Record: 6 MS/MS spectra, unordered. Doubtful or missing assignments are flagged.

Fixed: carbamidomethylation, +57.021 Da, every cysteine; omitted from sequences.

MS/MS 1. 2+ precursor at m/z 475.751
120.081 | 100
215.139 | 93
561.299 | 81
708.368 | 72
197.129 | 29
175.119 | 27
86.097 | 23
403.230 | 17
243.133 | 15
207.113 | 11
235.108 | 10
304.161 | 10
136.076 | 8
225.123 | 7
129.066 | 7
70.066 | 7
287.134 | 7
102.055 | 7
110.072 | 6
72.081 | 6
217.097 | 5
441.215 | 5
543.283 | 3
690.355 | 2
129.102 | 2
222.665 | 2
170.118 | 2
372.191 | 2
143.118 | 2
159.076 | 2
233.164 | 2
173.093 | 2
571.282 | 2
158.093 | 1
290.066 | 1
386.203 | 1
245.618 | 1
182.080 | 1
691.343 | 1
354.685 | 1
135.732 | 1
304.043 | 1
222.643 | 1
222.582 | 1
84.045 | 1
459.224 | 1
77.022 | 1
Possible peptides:
* EIFSAVER (85%)
Formula: C42H67N11O14
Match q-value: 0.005
Assignments: 175.119 = y1 +R; 304.161 = y2 +E; 403.230 = y3 +V; 561.299 = y5 +SA; 708.368 = y6 +F; 354.685 = y6²⁺; 243.133 = b2 +EI; 158.093 = y1-NH3; 287.134 = y2-NH3; 386.203 = y3-NH3; 543.283 = y5-H2O; 690.355 = y6-H2O; 691.343 = y6-NH3; 225.123 = b2-H2O; 372.191 = b3-H2O; 459.224 = b4-H2O; 102.055 = a1; 215.139 = a2; 159.076 = int SA; 207.113 = int FS-CO; 217.097 = int FS-H2O; 235.108 = int FS; 72.081 = imm V; 84.045 = imm E-H2O; 86.097 = imm L/I; 120.081 = imm F

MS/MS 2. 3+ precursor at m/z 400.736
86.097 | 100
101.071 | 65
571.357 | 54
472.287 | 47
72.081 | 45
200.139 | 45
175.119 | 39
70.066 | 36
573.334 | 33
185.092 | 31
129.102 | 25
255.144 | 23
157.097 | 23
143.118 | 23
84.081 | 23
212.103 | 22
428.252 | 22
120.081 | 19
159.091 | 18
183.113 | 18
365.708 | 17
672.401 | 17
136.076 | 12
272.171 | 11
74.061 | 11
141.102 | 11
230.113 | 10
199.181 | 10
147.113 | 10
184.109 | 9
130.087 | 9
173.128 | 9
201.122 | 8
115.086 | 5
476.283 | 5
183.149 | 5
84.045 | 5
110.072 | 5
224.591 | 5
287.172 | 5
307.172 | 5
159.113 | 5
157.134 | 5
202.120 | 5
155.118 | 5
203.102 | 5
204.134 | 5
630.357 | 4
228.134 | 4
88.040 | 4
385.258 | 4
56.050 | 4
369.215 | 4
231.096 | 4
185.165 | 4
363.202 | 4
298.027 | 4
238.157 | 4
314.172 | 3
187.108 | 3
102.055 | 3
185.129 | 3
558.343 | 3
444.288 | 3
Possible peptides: unknown

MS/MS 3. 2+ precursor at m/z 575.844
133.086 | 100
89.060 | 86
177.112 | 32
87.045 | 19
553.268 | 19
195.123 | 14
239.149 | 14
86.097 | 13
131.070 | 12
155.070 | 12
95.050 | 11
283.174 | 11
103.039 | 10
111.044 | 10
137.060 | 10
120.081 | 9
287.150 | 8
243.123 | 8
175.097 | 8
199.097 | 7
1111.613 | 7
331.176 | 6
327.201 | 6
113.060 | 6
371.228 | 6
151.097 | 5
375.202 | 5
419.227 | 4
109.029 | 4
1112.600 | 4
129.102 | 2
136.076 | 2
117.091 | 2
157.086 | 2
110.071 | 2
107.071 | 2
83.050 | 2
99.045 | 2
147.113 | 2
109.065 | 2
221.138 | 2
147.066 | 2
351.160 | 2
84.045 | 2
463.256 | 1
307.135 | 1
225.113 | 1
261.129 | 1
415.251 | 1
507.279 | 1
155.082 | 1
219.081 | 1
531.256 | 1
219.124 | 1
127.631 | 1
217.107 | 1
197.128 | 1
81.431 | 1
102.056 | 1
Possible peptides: unassigned

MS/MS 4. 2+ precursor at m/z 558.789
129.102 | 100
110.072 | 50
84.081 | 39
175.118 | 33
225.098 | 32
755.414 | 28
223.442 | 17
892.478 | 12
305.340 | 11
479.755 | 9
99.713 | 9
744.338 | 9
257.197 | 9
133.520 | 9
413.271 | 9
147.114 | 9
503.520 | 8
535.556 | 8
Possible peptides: no confident match

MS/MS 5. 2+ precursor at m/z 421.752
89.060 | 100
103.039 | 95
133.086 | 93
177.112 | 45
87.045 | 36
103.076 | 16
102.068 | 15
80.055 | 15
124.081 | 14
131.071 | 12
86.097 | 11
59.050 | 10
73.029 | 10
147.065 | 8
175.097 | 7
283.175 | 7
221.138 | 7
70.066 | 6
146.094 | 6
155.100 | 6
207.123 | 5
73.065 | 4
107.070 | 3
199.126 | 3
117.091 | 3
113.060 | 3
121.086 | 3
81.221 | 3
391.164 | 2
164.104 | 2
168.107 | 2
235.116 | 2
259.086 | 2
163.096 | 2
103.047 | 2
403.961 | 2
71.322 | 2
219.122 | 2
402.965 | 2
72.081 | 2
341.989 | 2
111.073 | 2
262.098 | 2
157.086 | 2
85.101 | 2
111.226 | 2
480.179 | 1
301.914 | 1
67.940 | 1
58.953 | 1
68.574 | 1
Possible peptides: no peptide assigned

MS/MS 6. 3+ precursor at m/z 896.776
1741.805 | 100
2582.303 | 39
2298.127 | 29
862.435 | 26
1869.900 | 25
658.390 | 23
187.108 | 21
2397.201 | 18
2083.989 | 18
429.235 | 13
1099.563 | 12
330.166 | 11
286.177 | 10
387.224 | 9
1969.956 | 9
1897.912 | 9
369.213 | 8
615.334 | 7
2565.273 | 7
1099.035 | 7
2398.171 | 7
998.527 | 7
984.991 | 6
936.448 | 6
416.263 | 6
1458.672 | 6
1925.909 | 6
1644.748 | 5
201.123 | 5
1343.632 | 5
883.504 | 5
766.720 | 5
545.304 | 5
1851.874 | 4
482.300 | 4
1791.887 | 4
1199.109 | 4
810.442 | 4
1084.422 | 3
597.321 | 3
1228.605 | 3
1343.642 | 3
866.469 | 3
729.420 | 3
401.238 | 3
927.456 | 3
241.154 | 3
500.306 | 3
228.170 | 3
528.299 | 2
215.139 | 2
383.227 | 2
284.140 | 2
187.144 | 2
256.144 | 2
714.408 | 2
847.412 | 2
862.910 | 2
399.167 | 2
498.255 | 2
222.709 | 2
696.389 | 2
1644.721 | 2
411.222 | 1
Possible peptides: unidentified

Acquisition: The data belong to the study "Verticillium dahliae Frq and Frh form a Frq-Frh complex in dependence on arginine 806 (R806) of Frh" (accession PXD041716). Taxonomy: Verticillium dahliae JR2. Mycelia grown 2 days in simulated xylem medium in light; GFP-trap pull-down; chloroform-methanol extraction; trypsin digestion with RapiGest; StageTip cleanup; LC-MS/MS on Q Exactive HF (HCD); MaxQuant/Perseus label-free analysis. Digestion protease: trypsin. Instrument: Q Exactive HF. Fragment peaks have been charge-reduced to 1+ wherever their charge could be determined.